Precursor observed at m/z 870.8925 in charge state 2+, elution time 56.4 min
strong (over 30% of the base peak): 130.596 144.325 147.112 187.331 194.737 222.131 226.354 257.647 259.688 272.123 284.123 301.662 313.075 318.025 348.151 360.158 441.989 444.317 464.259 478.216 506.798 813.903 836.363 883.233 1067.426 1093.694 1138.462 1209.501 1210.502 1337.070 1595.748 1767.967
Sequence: AAEFLAAC[Carbamidomethyl]ASGDTEEAK (probable, 90%)
Mods: carbamidomethylation on C8; Calculated mass: 1739.7672 Da; Precursor error: +1.8 ppm; Matched intensity: 32%; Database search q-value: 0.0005; From protein: Protein phosphatase 1 regulatory subunit (ppp1r12c, A0A671TMA3); Species: Sparus aurata; Order not fixed by the main ion series: A1-E3, F4-L5, C8-A9, S10-A16
Peak assignments: 147.112 -> y(1) +K, 836.363 -> y(8), 1067.426 -> y(10) +C[Carbamidomethyl]A, 1138.462 -> y(11) +A, 1209.501 -> y(12) +A, 272.123 -> b(3) +AAE, 348.151 -> internal AEF, 1210.502 -> y(12) isotope

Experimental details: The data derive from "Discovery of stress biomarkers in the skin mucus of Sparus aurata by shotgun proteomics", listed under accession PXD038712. Species of origin: Sparus aurata. The sample: material: skin mucus; treatment: hypoxia. Enzyme used for proteolysis: trypsin. Acquired on Q Exactive.